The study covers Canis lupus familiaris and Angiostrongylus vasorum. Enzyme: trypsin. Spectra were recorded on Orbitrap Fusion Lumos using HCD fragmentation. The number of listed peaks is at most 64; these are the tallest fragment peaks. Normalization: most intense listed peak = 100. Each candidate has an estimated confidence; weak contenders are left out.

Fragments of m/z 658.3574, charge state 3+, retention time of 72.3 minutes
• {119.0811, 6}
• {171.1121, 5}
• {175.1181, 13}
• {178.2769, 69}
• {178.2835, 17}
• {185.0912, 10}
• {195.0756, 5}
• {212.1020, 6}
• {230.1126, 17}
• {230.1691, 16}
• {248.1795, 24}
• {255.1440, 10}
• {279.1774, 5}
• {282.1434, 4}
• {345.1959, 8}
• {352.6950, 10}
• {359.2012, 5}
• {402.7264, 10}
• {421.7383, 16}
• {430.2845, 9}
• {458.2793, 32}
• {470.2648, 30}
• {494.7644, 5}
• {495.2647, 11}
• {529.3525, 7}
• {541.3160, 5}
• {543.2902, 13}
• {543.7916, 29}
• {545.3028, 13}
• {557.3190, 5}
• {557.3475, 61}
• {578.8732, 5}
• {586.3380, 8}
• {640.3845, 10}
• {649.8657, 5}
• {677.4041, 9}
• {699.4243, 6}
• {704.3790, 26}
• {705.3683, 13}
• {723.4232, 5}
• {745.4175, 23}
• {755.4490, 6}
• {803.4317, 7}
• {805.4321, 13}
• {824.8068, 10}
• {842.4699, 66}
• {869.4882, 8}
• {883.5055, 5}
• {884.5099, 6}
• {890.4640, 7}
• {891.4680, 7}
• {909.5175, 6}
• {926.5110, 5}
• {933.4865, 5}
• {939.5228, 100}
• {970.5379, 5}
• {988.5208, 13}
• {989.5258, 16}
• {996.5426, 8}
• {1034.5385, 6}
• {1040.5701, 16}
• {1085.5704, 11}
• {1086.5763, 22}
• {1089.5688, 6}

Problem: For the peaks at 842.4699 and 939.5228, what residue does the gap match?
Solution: The peaks are 97.0529 apart, matching proline (P) with residue mass 97.0528.

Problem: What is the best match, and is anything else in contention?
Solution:
#1 [+229.1629]-DIVM[+15.9949]TQTPPSLSVSPR - 99%

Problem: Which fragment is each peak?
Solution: {"y1": 175.1181, "y3": 359.2012, "y5": 545.3028, "y7": 745.4175, "y8": 842.4699, "y8(2+)": 421.7383, "y9": 939.5228, "y9(2+)": 470.2648, "y10": 1040.5701, "b1": 345.1959, "b2": 458.2793, "b3": 557.3475, "b4": 704.3790, "b5": 805.4321, "b6": 933.4865, "b7": 1034.5385, "y2-NH3": 255.1440, "b4-CH4SO": 640.3845, "b6-CH4SO": 869.4882, "b7-CH4SO": 970.5379, "a2": 430.2845, "a3": 529.3525, "internal PS": 185.0912, "internal TQ-H2O": 212.1020, "internal TQ": 230.1126, "internal PPS": 282.1434, "whole tag": 230.1691}

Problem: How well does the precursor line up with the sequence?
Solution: Calc. m/z 658.3573, error +0.1 ppm.

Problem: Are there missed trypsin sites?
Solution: Missed cleavages: none.

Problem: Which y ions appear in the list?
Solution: y1, y3, y5, y7, y8, y9 and y10.

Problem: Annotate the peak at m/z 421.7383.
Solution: m/z 421.7383 represents y8(2+), namely the last 8 residues (PSLSVSPR), charge 2+.